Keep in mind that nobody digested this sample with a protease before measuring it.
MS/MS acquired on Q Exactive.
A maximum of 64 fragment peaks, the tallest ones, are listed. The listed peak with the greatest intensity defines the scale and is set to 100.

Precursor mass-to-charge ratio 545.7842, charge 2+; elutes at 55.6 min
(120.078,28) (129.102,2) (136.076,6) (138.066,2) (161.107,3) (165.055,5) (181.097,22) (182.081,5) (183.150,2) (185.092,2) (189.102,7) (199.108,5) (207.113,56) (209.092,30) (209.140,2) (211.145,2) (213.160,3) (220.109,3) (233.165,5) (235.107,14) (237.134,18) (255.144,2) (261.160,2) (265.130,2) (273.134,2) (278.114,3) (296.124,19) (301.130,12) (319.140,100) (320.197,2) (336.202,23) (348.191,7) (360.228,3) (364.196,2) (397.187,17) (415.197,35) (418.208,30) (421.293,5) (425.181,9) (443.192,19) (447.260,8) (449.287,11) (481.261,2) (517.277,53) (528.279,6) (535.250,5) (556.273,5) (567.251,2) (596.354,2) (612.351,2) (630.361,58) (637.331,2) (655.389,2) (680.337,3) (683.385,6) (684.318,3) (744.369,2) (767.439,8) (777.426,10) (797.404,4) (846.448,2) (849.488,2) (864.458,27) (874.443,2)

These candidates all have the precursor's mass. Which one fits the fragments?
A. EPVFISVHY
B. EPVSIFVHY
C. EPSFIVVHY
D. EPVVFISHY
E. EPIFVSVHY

Choice C, EPSFIVVHY. b and y ions that find a matching peak: 5 for A, 5 for B, 8 for C, 4 for D and 5 for E.

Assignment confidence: 99%
Explained peaks: 136.08 immonium Y, 182.08 y1, 185.09 internal PS, 199.11 a2, 207.11 internal SF-CO, 209.09 b2-H2O, 209.14 internal VH-CO, 213.16 internal IV, 233.17 internal FI-CO, 235.11 internal SF, 237.13 internal VH, 261.16 internal FI, 296.12 b3-H2O, 301.13 y2-H2O, 319.14 y2, 336.20 internal VVH, 348.19 internal SFI, 360.23 internal FIV, 418.21 y3, 443.19 b4-H2O, 447.26 internal SFIV, 449.29 internal IVVH, 481.26 y8²⁺, 517.28 y4, 556.27 b5-H2O, 630.36 y5, 777.43 y6, 846.45 y7-H2O, 864.46 y7